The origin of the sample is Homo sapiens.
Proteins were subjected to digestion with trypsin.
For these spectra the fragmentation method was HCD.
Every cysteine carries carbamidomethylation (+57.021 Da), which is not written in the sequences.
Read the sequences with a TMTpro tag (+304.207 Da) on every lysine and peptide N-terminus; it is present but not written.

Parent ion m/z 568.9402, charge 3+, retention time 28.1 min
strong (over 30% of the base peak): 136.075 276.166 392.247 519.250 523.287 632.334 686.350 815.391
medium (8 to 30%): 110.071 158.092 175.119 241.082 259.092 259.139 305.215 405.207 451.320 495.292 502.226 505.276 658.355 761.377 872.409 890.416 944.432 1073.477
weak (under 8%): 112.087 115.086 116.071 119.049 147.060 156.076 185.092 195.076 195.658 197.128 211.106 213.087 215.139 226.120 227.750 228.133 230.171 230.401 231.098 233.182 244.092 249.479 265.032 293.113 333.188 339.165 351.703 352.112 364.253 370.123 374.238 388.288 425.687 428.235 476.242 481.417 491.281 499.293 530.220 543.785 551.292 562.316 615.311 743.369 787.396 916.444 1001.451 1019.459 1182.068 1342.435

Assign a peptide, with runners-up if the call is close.
* SMYEEEINETR, probability 0.99

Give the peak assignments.
Imm-R-NH3 at 112.087; Imm-Y at 136.075; y1-NH3 at 158.092; y1 at 175.119; int. ET-H2O at 213.087; int. IN at 228.133; int. ET at 231.098; int. EE-H2O at 241.082; int. NE at 244.092; int. EE at 259.092; y2-NH3 at 259.139; y2 at 276.166; int. YE at 293.113; whole tag at 305.215; a1 at 364.253; b1 at 392.247; y3 at 405.207; a2 at 495.292; y4-NH3 at 502.226; b2-H2O at 505.276; y4 at 519.250; b2 at 523.287; y5-NH3 at 615.311; y5 at 632.334; a3 at 658.355; b3 at 686.350; y6-H2O at 743.369; y6 at 761.377; a4 at 787.396; b4 at 815.391; y7-H2O at 872.409; y7 at 890.416; a5 at 916.444; b5 at 944.432; y8-H2O at 1001.451; y8 at 1019.459; b6 at 1073.477

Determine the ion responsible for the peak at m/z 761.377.
m/z 761.377 is identified as y6, representing the last 6 residues (EINETR), charge 1+.

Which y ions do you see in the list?
y1, y2, y3, y4, y5, y6, y7 and y8.

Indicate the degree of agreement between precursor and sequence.
Theoretical m/z 568.9405; mass error -0.5 ppm.

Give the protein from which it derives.
Lamin-B1 (LMNB1, P20700), residues 210 to 220.